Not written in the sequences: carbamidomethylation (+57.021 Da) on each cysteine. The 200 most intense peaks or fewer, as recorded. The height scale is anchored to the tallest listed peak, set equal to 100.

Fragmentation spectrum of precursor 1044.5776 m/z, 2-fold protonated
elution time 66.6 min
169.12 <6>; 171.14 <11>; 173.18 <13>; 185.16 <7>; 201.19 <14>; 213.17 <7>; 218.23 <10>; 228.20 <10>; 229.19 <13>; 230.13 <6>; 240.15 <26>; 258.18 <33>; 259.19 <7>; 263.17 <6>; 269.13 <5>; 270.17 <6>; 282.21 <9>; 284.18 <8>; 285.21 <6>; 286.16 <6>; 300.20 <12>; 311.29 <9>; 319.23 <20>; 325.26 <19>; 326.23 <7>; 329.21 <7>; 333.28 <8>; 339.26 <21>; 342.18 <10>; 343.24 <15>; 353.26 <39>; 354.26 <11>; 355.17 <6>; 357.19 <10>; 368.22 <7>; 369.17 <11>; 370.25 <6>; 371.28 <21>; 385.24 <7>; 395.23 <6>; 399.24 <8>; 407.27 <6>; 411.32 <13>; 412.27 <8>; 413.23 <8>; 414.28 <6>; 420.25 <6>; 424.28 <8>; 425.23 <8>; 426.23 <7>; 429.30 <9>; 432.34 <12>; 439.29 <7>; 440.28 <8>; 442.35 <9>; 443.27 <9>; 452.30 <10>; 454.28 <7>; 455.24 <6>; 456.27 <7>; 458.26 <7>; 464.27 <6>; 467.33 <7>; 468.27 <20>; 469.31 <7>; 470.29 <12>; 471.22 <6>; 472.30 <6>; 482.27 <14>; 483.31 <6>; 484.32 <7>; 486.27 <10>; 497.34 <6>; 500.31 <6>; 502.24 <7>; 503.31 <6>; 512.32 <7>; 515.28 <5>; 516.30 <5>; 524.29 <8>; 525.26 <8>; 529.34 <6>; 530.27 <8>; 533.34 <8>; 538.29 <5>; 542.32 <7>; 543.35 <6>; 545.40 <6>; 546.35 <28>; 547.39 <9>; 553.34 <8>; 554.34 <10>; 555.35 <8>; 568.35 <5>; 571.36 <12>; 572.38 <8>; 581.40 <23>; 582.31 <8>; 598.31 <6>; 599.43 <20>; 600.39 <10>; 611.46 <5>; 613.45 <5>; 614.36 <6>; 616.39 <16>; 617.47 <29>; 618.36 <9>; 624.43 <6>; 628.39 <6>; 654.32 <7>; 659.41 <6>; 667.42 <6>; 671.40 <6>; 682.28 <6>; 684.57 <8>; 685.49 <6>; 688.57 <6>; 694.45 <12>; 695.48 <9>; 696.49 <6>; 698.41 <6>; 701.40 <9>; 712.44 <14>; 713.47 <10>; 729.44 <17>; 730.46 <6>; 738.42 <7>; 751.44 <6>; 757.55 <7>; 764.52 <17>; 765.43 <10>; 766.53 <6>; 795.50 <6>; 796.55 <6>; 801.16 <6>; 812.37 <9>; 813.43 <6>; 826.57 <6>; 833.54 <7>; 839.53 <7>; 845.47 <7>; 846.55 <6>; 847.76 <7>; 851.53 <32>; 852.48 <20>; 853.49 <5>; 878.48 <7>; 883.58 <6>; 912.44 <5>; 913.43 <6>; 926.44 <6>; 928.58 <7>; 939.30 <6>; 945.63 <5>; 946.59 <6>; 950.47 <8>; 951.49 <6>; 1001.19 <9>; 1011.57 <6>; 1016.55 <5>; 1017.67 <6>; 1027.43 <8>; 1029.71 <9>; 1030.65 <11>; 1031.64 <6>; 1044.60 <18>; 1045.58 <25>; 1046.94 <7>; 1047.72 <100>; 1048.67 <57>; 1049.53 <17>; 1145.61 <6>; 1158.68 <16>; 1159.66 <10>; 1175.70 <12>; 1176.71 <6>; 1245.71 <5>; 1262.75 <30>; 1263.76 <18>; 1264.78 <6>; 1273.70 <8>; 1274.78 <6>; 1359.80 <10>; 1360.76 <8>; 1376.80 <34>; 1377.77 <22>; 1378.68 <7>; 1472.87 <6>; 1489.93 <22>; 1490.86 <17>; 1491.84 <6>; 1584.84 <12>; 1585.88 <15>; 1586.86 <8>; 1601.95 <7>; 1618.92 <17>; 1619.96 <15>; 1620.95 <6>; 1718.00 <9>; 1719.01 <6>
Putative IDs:
  GLSIVELNSQPVSFANLTAK	0.99
Calculated monoisotopic mass: 2087.1263 Da; Error: +6.9 ppm; Share of listed intensity explained: 45%; Bond coverage: 16 of 19; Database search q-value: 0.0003; Protein's organism: Trypanosoma brucei; Precursor neutral mass: 2087.141 Da
Peak labels:
  218.23 y2+
  319.23 y3+
  432.34 y4+
  546.35 y5+
  617.47 y6+
  764.52 y7+
  851.53 y8+
  1047.72 y10+
  1175.70 y11+
  1262.75 y12+
  1376.80 y13+
  1489.93 y14+
  1618.92 y15+
  1718.00 y16+
  171.14 b2+
  258.18 b3+
  371.28 b4+
  470.29 b5+
  599.43 b6+
  712.44 b7+
  826.57 b8+
  201.19 y2-NH3+
  529.34 y5-NH3+
  833.54 y8-H2O+
  1030.65 y10-NH3+
  1158.68 y11-NH3+
  1245.71 y12-NH3+
  1359.80 y13-NH3+
  1472.87 y14-NH3+
  240.15 b3-H2O+
  353.26 b4-H2O+
  452.30 b5-H2O+
  581.40 b6-H2O+
  694.45 b7-H2O+
  343.24 a4+
  442.35 a5+
  571.36 a6+
  684.57 a7+
  354.26 b4-H2O+ 13C
  547.39 y5+ 13C
  582.31 b6-H2O+ 13C
  618.36 y6+ 13C
  765.43 y7+ 13C
  852.48 y8+ 13C
  1031.64 y10-NH3+ 13C
  1048.67 y10+ 13C
  1159.66 y11-NH3+ 13C
  1176.71 y11+ 13C
  1263.76 y12+ 13C
  1360.76 y13-NH3+ 13C
  1377.77 y13+ 13C
  1490.86 y14+ 13C
  1619.96 y15+ 13C
  1719.01 y16+ 13C

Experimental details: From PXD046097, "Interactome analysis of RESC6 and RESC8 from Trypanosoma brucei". Organism of origin: Trypanosoma brucei. Sample details: strain: procyclic form 29-13; material: mitochondrial extract; extract: streptavidin pulldown of biotinylated proteins; genotype: RESC6-TurboID, RESC14 RNAi. enzyme=trypsin. The spectra come from Orbitrap Fusion Lumos, and fragmentation was by HCD. The fragment scans are low resolution (about ±0.5 m/z).